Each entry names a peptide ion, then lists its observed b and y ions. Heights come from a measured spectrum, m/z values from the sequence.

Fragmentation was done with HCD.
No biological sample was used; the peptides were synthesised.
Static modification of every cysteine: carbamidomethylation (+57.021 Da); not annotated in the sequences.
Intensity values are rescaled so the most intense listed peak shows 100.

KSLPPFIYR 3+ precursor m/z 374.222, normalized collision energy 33
(175.12 83.0) "y1"; (329.22 67.0) "b3"; (338.18 65.0) "y2"; (426.27 55.0) "b4";
(451.27 100.0) "y3"; (523.32 5.0) "b5"; (598.33 63.0) "y4"; (670.39 5.0) "b6";
(695.39 31.0) "y5"

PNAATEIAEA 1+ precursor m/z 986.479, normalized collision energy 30
(212.10 42.0) "b2"; (283.14 100.0) "b3"; (354.18 78.0) "b4"; (455.22 33.0) "b5";
(584.27 89.0) "b6"; (697.35 37.0) "b7"; (768.39 17.0) "b8"; (897.43 16.0) "b9"

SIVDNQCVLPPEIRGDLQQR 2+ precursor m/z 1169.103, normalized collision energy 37
(175.12 38.7) "y1"; (201.12 25.8) "b2"; (303.18 6.5) "y2"; (544.32 100.0) "y4";
(654.85 48.4) "y11++"; (657.32 12.9) "b6"; (711.40 12.9) "y12++"; (716.37 19.4) "y6";
(817.35 9.7) "b7"; (953.99 19.4) "b17++"; (962.00 100.0) "y16++"; (985.55 19.4) "y8";
(1019.51 9.7) "y17++"; (1211.65 6.5) "y10"; (1308.70 22.6) "y11"; (1793.89 12.9) "b16"

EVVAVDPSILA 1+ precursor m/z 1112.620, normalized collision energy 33
(229.12 42.0) "b2"; (316.22 5.0) "y3"; (328.19 47.0) "b3"; (399.22 100.0) "b4";
(498.29 33.0) "b5"; (500.31 59.0) "y5"; (613.32 19.0) "b6"; (615.33 6.0) "y6";
(910.49 7.0) "b9"

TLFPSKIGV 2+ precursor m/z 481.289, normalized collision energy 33
(118.09 2.0) "y1"; (175.11 3.0) "y2"; (215.14 100.0) "b2"; (288.19 3.0) "y3";
(300.69 63.0) "y6++"; (362.21 3.0) "b3"; (374.22 16.0) "y7++"; (416.29 15.0) "y4";
(503.32 19.0) "y5"; (600.37 68.0) "y6"; (747.44 24.0) "y7"

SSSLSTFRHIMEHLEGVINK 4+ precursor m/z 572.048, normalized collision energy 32
(147.11 29.3) "y1"; (175.07 46.3) "b2"; (261.16 35.4) "y2"; (262.10 6.1) "b3";
(374.24 8.5) "y3"; (455.26 15.9) "y8++"; (473.31 2.4) "y4"; (502.25 6.1) "b9++";
(519.78 7.3) "y9++"; (530.33 14.6) "y5"; (558.79 6.1) "b10++"; (574.98 2.4) "y14+++";
(585.30 6.1) "y10++"; (608.66 14.6) "y15+++"; (637.67 62.2) "y16+++"; (641.84 2.4) "y11++";
(659.37 25.6) "y6"; (675.36 34.2) "y17+++"; (704.37 100.0) "y18+++"; (710.37 2.4) "y12++";
(733.38 23.2) "y19+++"; (757.36 7.3) "b13++"; (772.46 17.1) "y7"; (909.52 6.1) "y8";
(912.48 4.9) "y15++"; (956.00 13.4) "y16++"; (1169.60 2.4) "y10"

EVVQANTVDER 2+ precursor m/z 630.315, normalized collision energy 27
(175.12 8.0) "y1"; (229.12 71.0) "b2"; (304.16 25.0) "y2"; (328.19 14.0) "b3";
(419.19 18.0) "y3"; (466.73 19.0) "y8++"; (516.26 40.0) "y9++"; (518.26 11.0) "y4";
(619.30 20.0) "y5"; (733.35 54.0) "y6"; (804.38 100.0) "y7"; (932.44 74.0) "y8";
(1031.51 48.0) "y9"

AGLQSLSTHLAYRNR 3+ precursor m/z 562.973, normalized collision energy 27
(242.15 15.0) "b3"; (370.21 4.0) "b4"; (465.26 1.0) "y7++"; (515.78 3.0) "y8++";
(559.30 26.0) "y9++"; (615.84 28.0) "y10++"; (659.35 100.0) "y11++"; (723.38 66.0) "y12++";
(779.93 6.0) "y13++"; (808.44 7.0) "y14++"

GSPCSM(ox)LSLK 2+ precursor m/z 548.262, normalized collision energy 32
(145.06 4.0) "b2"; (147.11 9.0) "y1"; (260.20 2.0) "y2"; (347.23 3.0) "y3";
(427.71 1.0) "y7++"; (460.31 1.0) "y4"; (476.24 100.0) "y8++"; (519.75 1.0) "y9++";
(607.35 1.0) "y5"; (694.38 11.0) "y6"; (854.41 12.0) "y7"; (949.41 2.0) "b9";
(951.46 7.0) "y8"

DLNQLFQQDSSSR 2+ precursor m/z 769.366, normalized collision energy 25
(175.12 3.0) "y1"; (229.12 10.0) "b2"; (262.15 5.0) "y2"; (343.16 13.0) "b3";
(349.18 6.0) "y3"; (436.22 12.0) "y4"; (471.22 29.0) "b4"; (477.72 1.0) "y8++";
(551.24 18.0) "y5"; (584.30 25.0) "b5"; (598.29 3.0) "y10++"; (655.31 13.0) "y11++";
(679.30 24.0) "y6"; (711.85 1.0) "y12++"; (731.37 8.0) "b6"; (807.36 49.0) "y7";
(859.43 3.0) "b7"; (954.43 100.0) "y8"; (987.49 3.0) "b8"; (1067.51 43.0) "y9";
(1102.52 1.0) "b9"; (1189.55 1.0) "b10"; (1195.57 14.0) "y10"; (1309.61 6.0) "y11"

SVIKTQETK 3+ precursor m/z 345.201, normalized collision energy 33
(147.11 33.0) "y1"; (187.11 19.0) "b2"; (248.16 48.0) "y2"; (367.71 20.0) "y6++";
(377.20 19.0) "y3"; (505.26 14.0) "y4"; (606.31 100.0) "y5"; (734.40 56.0) "y6"

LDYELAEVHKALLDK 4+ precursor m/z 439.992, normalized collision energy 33
(147.11 52.0) "y1"; (229.12 48.0) "b2"; (262.14 67.0) "y2"; (308.53 3.0) "y8+++";
(344.22 2.0) "y6++"; (375.22 35.0) "y3"; (392.18 29.0) "b3"; (412.75 77.0) "y7++";
(462.29 45.0) "y8++"; (488.31 18.0) "y4"; (510.28 2.0) "y13+++"; (521.22 34.0) "b4";
(526.81 33.0) "y9++"; (559.34 47.0) "y5"; (562.33 100.0) "y10++"; (618.87 52.0) "y11++";
(634.31 6.0) "b5"; (683.39 28.0) "y12++"; (687.44 49.0) "y6"; (824.50 38.0) "y7";
(923.57 14.0) "y8"; (1052.61 7.0) "y9"; (1123.65 7.0) "y10"